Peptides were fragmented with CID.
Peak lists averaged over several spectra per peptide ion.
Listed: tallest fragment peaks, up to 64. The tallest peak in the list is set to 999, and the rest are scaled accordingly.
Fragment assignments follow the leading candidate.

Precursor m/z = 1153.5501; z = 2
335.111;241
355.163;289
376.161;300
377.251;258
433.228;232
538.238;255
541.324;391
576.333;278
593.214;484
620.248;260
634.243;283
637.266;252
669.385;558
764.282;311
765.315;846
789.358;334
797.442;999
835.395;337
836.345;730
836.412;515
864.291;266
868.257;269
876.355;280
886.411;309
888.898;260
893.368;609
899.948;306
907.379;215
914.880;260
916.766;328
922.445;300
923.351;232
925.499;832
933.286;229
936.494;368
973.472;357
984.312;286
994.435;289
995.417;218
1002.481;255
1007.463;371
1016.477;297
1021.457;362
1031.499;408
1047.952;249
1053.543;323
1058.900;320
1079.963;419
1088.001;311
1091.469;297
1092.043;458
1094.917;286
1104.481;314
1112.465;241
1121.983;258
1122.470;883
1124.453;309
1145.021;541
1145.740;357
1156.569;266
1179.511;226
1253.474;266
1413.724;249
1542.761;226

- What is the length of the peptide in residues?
  The peptide has 20 residues.

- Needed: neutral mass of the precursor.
  That works out to 2305.086 Da: (m/z − 1.00728) × 2.

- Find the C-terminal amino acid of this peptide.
  It is leucine or isoleucine (L/I).

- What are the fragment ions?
  y3 376.161, b5 541.324, y6 637.266, b6 669.385, y7 765.315, b7 797.442, y8-NH3 876.355, y8 893.368, b8 925.499, y9 994.435, b9 1053.543, y10-H2O 1104.481, y10 1122.470, prec-NH3 2+ 1145.021, y11 1253.474, b12 1413.724

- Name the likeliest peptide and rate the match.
  LVSLQQQQQMQTQQSSSEDI - very strong, 99%

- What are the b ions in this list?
  b5, b6, b7, b8, b9 and b12.

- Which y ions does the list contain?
  y3, y6, y7, y8, y9, y10 and y11.